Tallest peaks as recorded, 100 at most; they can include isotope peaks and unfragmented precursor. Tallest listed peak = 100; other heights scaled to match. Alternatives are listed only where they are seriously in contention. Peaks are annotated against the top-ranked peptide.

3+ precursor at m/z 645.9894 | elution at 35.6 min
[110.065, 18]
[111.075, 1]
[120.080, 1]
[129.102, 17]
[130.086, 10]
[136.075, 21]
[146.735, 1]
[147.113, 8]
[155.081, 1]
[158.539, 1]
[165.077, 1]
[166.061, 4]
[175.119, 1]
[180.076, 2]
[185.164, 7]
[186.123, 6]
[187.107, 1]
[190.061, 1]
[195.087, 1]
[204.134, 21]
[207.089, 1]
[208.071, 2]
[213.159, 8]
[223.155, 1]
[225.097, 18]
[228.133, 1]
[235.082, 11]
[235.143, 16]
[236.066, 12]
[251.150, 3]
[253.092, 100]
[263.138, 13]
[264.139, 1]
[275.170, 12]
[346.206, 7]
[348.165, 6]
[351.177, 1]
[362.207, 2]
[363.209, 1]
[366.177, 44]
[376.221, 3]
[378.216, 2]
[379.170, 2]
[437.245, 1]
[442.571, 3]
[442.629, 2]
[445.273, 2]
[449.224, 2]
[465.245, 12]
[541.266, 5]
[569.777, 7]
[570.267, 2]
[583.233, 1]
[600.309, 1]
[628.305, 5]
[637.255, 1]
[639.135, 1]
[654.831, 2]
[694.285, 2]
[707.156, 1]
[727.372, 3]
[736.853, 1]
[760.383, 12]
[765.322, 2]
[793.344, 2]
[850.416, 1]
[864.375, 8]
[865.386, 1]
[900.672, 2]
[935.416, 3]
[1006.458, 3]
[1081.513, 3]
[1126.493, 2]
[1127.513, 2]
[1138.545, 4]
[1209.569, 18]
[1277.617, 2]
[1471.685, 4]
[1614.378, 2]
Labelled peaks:
y1-H2O: 129.10
y1-NH3: 130.09
imm Y: 136.08
y1: 147.11
internal-GP: 155.08
internal-LV-CO: 185.16
y2-H2O: 186.12
y2-NH3: 187.11
internal-HG: 195.09
y2: 204.13
internal-LV: 213.16
internal-HL-CO: 223.16
a2: 225.10
internal-VAG: 228.13
b2-H2O: 235.08
internal-VY-CO: 235.14
internal-HL: 251.15
b2: 253.09
internal-VY: 263.14
internal-VY 13C: 264.14
y3: 275.17
y4: 346.21
b3-H2O: 348.17
internal-VYV: 362.21
b3: 366.18
internal-LVY: 376.22
internal-GPSH: 379.17
y5: 445.27
y9^2: 449.22
b4: 465.25
y11^2: 541.27
y12^2: 569.78
a5: 600.31
b5: 628.31
internal-PSHGEE: 637.26
y14^2: 654.83
b6: 727.37
y8: 760.38
y11: 1081.51
y12: 1138.55
y13: 1209.57
Proposed peptides:
  DHLVYVAGPSHGEEVAAGK	0.99
Modifications: none; Chemical formula: C85H130N24O28; Calculated monoisotopic mass: 1934.9486 Da; Explained intensity: 81%; Cleavages seen: 14 of 18; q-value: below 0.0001; Source protein: Glycerol-3-phosphate dehydrogenase [NAD(P)+] (gpsA, A0AA87NKL8); Position in protein: 142-160

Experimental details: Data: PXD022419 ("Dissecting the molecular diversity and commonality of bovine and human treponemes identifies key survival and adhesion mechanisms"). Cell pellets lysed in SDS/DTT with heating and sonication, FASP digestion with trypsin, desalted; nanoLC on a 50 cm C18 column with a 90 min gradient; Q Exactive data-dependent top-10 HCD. Sample conditions: material: cell pellet. Enzyme: trypsin. MS instrument: Q Exactive.